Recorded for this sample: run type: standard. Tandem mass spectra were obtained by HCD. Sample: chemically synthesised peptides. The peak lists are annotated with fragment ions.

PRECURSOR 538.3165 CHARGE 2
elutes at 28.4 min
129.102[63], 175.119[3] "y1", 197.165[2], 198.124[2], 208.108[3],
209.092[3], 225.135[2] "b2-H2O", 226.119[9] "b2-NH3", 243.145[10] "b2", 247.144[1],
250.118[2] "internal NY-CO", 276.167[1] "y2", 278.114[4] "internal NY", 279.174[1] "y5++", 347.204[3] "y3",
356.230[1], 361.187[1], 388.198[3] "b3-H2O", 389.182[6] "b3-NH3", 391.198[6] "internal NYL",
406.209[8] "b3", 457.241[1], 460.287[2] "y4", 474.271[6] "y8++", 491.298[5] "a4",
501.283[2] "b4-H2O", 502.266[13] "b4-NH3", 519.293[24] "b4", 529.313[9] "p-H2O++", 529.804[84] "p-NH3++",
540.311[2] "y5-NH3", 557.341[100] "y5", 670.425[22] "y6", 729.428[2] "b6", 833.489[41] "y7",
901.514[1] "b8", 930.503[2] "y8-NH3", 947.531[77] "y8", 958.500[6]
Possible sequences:
* KNYLPIATR (prob. 99%)
Modified residues: none; Chemical formula: C49H82N14O13; Share of listed intensity explained: 84%; Order not shown by the fragments: none